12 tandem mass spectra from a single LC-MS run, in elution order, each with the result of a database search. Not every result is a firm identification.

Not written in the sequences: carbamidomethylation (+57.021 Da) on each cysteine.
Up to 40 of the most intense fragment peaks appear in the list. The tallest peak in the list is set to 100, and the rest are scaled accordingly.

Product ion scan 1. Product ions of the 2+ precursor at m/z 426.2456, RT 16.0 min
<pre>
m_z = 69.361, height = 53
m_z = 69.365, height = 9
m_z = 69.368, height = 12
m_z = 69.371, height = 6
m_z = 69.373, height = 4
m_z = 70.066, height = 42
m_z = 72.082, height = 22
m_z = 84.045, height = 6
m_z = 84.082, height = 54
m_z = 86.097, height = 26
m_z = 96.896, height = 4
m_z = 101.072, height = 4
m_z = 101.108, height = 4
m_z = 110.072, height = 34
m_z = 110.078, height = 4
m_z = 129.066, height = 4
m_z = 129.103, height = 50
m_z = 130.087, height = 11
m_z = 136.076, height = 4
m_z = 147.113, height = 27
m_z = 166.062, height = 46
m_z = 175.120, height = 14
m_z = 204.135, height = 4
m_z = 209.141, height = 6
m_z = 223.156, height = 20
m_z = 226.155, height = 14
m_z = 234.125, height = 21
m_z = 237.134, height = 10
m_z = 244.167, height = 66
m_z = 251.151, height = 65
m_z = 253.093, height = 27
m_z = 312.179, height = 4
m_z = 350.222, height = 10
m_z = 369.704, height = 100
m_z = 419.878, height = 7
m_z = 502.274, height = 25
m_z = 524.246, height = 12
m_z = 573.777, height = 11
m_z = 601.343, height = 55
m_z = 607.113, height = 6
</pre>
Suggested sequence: IHVQAQR [70%]; else none of these [30%]
Matched peaks: y6(2+) (369.704) | b2 (251.151) | y5 (601.343) | H immonium (110.072) | L/I immonium (86.097) | y4 (502.274) | V immonium (72.082) | a2 (223.156) | y1 (175.120) | internal HV (237.134) | b3 (350.222) | internal HV-CO (209.141) | Q-NH3 immonium (84.045) | Q immonium (101.072)

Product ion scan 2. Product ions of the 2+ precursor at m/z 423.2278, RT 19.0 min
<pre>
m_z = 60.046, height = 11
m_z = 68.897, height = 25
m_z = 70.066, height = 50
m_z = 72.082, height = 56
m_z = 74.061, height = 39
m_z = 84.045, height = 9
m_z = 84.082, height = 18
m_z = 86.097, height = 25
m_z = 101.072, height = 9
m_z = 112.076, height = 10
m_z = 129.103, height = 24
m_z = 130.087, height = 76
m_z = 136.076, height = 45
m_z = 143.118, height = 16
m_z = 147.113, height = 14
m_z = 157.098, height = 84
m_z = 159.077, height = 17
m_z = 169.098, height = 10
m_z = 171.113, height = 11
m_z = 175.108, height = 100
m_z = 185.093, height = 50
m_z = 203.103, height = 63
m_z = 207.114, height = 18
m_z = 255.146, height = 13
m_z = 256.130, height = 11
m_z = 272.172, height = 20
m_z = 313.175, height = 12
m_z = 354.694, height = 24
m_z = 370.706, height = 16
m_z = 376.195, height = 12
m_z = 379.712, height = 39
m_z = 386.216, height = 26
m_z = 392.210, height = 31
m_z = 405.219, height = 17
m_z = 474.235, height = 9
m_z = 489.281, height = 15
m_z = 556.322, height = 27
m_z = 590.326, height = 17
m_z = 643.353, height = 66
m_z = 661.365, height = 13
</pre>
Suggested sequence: no peptide assigned

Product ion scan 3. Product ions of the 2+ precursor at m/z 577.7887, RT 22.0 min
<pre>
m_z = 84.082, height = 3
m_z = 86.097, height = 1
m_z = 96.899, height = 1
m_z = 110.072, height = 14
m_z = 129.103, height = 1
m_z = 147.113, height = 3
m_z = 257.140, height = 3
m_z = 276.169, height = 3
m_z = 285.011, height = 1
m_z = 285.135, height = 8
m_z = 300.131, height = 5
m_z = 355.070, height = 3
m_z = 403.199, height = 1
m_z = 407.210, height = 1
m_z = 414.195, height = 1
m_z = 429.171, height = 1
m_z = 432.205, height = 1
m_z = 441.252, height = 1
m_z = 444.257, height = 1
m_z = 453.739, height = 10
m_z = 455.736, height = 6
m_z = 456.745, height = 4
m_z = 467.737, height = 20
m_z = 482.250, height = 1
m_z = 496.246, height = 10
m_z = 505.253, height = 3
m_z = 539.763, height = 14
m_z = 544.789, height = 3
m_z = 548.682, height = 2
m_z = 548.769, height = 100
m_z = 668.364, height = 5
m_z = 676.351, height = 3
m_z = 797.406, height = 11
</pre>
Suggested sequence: none found

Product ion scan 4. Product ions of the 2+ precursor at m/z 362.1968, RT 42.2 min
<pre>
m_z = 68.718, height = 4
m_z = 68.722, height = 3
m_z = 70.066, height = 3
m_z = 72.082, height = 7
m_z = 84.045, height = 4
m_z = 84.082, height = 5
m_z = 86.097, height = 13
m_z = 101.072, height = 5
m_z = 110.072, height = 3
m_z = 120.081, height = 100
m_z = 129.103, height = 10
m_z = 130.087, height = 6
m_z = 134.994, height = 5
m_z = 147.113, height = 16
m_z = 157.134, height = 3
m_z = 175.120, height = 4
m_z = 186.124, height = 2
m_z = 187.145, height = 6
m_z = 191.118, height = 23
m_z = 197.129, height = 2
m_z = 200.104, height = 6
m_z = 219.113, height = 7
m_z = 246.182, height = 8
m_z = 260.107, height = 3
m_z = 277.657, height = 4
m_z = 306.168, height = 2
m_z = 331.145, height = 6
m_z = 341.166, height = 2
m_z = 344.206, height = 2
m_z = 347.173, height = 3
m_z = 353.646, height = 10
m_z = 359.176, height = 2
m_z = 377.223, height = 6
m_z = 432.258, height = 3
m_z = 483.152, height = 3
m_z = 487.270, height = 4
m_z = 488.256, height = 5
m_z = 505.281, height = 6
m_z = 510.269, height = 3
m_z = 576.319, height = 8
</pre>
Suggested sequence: no reliable match

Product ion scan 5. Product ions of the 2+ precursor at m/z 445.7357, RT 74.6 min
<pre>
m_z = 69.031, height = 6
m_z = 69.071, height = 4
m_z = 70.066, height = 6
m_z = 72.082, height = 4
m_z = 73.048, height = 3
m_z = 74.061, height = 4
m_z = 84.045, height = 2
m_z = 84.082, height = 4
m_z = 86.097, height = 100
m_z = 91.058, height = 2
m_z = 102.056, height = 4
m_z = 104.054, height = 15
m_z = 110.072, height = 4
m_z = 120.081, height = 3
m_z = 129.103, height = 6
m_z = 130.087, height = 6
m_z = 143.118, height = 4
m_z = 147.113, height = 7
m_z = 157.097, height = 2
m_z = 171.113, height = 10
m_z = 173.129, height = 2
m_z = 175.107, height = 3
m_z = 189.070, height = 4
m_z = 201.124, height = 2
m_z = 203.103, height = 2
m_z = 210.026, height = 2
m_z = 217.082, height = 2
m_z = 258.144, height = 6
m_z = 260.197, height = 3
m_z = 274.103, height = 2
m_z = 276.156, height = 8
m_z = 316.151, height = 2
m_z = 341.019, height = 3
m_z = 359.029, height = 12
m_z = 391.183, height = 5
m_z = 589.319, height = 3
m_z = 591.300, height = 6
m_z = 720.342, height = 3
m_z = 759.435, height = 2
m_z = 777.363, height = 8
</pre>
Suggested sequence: MGLAEEIK [80%]; else none of these [20%]
Matched peaks: L/I immonium (86.097) | M immonium (104.054) | internal GL (171.113) | y1 (147.113) | y1-NH3 (130.087) | y1-H2O (129.103) | K-NH3 immonium (84.082) | E immonium (102.056) | internal GL-CO (143.118) | b2 (189.070) | y2 (260.197) | y5 (589.319) | E-H2O immonium (84.045)

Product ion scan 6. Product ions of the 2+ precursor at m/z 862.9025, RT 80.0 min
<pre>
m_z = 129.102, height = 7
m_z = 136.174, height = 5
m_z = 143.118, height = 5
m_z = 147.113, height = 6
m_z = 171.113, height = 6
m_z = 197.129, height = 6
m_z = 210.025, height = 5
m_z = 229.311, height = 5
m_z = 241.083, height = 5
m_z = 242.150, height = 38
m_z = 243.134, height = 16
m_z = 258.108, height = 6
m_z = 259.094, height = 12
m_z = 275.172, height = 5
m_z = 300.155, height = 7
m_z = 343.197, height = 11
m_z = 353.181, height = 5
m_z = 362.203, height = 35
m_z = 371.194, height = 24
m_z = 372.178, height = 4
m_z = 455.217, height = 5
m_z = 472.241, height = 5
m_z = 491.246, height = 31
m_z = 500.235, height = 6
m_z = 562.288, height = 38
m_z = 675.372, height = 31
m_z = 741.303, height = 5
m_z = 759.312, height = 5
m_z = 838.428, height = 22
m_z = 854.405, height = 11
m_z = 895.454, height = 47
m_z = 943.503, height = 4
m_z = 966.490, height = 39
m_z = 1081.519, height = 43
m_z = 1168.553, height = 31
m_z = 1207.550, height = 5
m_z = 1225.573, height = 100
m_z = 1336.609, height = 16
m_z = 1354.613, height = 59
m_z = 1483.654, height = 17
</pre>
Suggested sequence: ELGATECINPQDYSK [35%]; else none of these [65%]
Matched peaks: b4 (371.194) | b2 (243.134) | a4 (343.197) | y1-H2O (129.102) | b3 (300.155) | y1 (147.113) | b5 (472.241) | b4-H2O (353.181)

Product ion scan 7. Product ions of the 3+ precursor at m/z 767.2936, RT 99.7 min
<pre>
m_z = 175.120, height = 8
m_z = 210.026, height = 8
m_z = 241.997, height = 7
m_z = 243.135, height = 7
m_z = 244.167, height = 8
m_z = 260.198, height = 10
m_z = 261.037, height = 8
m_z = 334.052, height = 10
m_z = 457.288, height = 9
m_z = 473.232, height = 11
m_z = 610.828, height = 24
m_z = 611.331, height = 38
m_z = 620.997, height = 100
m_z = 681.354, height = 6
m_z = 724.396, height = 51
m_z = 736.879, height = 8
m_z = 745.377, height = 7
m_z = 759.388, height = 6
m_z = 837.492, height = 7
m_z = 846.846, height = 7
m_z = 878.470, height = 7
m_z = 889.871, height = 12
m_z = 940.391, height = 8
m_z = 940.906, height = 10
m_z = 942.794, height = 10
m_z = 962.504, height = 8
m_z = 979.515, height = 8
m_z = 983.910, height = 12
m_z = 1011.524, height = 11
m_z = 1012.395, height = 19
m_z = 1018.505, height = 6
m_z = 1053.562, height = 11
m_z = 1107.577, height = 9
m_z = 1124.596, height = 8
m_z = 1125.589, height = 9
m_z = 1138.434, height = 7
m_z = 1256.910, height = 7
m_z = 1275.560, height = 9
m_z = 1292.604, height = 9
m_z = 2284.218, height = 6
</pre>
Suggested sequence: unidentified

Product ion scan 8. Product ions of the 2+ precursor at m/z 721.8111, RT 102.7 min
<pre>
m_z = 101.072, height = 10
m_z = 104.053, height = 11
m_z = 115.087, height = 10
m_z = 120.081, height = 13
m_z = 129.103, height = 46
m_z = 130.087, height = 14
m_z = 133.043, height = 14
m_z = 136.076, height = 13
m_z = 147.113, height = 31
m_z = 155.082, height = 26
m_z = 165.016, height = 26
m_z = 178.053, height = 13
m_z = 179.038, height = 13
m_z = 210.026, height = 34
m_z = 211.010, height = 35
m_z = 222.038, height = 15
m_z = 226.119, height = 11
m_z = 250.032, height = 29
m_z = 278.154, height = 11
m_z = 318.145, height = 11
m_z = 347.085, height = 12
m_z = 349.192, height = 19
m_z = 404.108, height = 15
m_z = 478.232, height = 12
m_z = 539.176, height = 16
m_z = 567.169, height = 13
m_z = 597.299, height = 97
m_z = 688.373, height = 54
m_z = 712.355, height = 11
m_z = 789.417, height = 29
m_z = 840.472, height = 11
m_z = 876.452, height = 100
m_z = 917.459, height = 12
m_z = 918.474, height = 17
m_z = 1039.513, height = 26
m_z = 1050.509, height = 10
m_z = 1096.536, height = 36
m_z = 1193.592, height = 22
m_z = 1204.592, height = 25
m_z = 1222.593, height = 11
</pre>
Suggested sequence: unassigned

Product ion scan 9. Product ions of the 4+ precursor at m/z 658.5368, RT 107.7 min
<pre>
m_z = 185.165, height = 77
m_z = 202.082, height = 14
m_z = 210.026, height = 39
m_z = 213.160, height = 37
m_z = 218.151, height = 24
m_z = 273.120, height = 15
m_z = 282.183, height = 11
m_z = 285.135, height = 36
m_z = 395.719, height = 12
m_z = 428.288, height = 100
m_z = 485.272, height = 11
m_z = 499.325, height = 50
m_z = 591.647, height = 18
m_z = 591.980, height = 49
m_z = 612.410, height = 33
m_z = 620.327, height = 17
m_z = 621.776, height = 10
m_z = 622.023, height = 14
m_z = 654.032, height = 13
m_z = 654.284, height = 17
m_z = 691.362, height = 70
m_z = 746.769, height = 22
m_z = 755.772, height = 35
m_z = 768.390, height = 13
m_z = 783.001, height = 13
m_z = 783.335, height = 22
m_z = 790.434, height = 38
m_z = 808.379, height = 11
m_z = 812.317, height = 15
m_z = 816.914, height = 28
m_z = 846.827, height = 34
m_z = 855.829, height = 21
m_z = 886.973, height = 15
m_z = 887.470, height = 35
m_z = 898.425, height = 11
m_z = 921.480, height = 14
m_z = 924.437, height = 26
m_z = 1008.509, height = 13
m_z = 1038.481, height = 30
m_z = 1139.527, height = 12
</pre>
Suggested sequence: unidentified

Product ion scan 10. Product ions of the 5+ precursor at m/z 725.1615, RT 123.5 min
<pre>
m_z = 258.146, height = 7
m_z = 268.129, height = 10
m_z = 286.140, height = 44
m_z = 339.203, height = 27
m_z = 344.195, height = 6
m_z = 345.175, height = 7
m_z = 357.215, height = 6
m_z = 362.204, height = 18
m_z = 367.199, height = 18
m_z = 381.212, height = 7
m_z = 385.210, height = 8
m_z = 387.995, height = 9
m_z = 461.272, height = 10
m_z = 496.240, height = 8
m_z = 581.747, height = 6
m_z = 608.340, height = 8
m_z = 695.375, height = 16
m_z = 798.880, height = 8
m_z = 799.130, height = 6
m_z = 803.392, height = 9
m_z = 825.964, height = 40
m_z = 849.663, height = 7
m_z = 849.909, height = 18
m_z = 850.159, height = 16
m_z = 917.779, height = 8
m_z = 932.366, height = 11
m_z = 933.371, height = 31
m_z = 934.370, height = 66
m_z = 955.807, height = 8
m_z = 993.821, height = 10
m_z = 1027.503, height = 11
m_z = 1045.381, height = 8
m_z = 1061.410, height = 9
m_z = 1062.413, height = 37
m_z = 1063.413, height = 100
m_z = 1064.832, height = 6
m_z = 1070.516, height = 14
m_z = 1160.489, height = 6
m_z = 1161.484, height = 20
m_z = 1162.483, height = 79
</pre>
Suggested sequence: no peptide assigned

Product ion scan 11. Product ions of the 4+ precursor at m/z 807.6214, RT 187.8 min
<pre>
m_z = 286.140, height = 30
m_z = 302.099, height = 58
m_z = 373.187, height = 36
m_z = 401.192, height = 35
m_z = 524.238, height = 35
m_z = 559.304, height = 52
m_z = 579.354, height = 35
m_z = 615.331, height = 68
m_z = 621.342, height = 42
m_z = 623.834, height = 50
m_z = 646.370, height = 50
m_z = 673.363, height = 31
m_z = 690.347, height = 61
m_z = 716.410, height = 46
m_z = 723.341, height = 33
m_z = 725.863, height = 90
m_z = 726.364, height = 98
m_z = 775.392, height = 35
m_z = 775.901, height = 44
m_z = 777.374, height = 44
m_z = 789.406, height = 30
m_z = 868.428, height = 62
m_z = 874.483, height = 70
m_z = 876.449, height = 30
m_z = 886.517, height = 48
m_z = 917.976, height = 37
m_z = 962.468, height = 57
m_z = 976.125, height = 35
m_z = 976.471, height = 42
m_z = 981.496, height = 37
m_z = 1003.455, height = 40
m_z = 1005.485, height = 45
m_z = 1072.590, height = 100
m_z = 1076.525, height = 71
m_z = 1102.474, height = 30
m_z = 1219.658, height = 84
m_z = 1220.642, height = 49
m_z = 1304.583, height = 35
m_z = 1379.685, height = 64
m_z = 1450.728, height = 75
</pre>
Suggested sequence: no reliable match

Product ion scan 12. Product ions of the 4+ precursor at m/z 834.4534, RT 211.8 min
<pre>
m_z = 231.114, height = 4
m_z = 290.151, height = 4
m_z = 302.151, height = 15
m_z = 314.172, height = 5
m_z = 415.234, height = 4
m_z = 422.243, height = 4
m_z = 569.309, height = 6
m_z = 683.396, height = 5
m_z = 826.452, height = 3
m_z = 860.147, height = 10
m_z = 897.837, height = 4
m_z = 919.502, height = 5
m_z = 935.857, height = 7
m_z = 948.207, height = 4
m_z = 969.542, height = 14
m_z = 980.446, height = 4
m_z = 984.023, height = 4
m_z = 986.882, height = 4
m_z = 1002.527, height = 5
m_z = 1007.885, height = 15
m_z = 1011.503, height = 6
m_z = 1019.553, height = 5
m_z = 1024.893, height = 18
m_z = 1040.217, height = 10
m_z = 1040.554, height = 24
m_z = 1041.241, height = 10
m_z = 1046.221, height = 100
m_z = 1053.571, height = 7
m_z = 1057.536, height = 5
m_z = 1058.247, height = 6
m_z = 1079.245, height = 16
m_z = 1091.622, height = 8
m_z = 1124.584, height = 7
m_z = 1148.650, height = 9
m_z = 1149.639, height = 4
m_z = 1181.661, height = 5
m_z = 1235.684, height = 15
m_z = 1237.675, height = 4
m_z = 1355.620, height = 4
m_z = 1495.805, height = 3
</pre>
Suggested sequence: unassigned

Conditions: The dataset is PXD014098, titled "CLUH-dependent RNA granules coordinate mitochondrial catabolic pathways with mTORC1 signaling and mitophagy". The sample was prepared from Mus musculus. The proteins had been digested by trypsin. Setup: Q Exactive, HCD.